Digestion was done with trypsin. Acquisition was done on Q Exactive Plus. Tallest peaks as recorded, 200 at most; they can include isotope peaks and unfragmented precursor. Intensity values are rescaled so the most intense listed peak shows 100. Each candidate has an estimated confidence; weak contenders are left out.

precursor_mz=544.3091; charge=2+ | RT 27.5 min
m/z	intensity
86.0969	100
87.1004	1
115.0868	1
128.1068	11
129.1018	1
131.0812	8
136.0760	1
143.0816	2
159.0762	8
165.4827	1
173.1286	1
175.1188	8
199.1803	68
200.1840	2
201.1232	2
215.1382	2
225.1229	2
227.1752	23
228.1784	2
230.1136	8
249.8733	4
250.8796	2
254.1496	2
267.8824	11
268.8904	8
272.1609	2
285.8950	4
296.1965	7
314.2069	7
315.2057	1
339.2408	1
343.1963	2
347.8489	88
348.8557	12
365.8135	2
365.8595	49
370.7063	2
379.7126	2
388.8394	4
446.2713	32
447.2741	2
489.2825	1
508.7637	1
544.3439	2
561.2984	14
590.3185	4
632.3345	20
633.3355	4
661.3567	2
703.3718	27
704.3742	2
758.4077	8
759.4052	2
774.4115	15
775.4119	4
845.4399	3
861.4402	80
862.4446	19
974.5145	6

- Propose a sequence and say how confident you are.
  * LLSAAADGTIR	99%

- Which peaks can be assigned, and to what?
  [(86.10, "immonium L/I"), (87.10, "immonium L/I isotope"), (115.09, "int. AA-CO"), (131.08, "int. SA-CO"), (143.08, "int. AA"), (159.08, "int. SA"), (173.13, "int. LS-CO"), (175.12, "y1"), (199.18, "a2"), (200.18, "a2 isotope"), (201.12, "int. LS"), (215.14, "int. TI"), (227.18, "b2"), (228.18, "b2 isotope"), (230.11, "int. SAA"), (254.15, "int. LSA-H2O"), (272.16, "int. LSA"), (296.20, "b3-H2O"), (314.21, "b3"), (343.20, "int. LSAA"), (446.27, "y4"), (447.27, "y4 isotope"), (561.30, "y5"), (632.33, "y6"), (633.34, "y6 isotope"), (703.37, "y7"), (704.37, "y7 isotope"), (774.41, "y8"), (775.41, "y8 isotope"), (861.44, "y9"), (862.44, "y9 isotope")]

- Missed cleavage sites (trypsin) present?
  No, none.

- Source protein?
  Striatin (strn.S, A0A8J0VAK5), residues 624 to 634; the same sequence is also encoded elsewhere (other genes: 2).

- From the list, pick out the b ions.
  b2 and b3.

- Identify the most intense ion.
  At m/z 86.0969 the ion is immonium L/I, which denotes the immonium ion of leucine or isoleucine.